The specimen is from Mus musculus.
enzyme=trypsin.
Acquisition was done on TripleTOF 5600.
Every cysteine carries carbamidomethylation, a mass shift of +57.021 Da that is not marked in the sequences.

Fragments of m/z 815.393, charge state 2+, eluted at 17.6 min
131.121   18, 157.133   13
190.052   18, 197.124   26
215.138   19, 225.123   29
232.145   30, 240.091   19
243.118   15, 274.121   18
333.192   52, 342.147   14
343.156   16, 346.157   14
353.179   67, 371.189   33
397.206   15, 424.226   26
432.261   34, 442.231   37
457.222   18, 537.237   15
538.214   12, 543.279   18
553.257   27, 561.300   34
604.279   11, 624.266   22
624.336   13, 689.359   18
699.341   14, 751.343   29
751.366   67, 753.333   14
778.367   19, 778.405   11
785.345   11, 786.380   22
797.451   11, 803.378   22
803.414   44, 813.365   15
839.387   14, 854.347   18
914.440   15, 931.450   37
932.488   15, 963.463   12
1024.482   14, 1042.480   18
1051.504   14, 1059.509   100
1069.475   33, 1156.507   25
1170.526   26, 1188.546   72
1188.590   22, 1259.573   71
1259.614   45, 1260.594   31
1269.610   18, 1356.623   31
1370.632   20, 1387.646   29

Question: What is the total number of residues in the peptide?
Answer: 14 amino acid residues.

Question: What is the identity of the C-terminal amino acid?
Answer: Arginine, symbol R.

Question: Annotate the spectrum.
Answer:
232.145  y2 +GR
333.192  y3 +T
432.261  y4 +V
561.300  y5 +E
689.359  y6 +Q
803.414  y7 +N
931.450  y8 +Q
1059.509  y9 +Q
1188.546  y10 +E
1259.614  y11 +A
1387.646  y12 +Q
371.189  b3 +ELQ
442.231  b4 +A
699.341  b6 +EQ
1069.475  b9 +QNQ
543.279  y5-H2O
786.380  y7-NH3
914.440  y8-NH3
457.222  y8-H2O^2+
1042.480  y9-NH3
1370.632  y12-NH3
225.123  b2-H2O
353.179  b3-H2O
424.226  b4-H2O
553.257  b5-H2O
215.138  a2

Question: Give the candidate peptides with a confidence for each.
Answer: ELQAEQQNQEVTGR 0.99

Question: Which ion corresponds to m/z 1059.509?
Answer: Assignment for m/z 1059.509: y9, i.e. the last 9 residues (QQNQEVTGR), charge 1+.